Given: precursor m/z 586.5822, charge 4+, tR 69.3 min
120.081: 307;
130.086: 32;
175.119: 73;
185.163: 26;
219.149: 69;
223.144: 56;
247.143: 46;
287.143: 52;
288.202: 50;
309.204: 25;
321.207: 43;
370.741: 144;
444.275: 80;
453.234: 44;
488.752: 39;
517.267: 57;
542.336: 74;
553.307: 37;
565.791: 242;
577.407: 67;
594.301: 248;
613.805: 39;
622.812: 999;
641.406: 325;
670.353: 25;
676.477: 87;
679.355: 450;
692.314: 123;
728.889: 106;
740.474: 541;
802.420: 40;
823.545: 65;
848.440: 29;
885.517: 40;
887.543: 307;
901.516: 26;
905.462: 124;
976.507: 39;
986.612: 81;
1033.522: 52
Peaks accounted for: 120.081: imm(F), 175.119: y1, 219.149: internal-VF-CO, 247.143: internal-VF, 321.207: b5++, 370.741: b6++, 444.275: b7++, 453.234: y8++, 488.752: y9++, 517.267: y10++, 542.336: b4, 565.791: y11++, 577.407: b5-CH4SO, 594.301: y12++, 613.805: y13-H2O++, 622.812: y13++, 641.406: b5, 670.353: y14-H2O++, 676.477: b6-CH4SO, 679.355: y14++, 692.314: y6, 728.889: y15++, 740.474: b6, 802.420: y16++, 823.545: b7-CH4SO, 848.440: y7, 887.543: b7, 905.462: y8, 976.507: y9, 986.612: b8, 1033.522: y10
Best match: (+28.03)-M(+15.99)K(+28.03)PLVVFVLGGPGAGK(+28.03)GTQC(+57.02)AR
Probability correct: 90%
Chemical formula: C105H179N29O27S2
Calculated mass: 2342.2967 Da
Precursor mass error: +1.3 ppm
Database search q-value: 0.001
From protein: UMP-CMP kinase (Cmpk1, Q9DBP5)
Residues: 1-22
Protein's organism: Mus musculus
Observed mass: 2342.300 Da
Order not shown by the fragments: M1-L4, G17-A21

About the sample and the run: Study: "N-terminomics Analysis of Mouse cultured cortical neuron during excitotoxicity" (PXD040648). Sample organism: Mus musculus. Sample details: strain: C57BL/6; material: primary cortical neurons (embryonic, 7 days in vitro); medium: neurobasal medium with B27; extract: N-terminal peptide enrichment (TAILS); fraction: fraction 2. Proteins were cut into peptides with trypsin. Note that the data were acquired on LTQ Orbitrap with HCD fragmentation.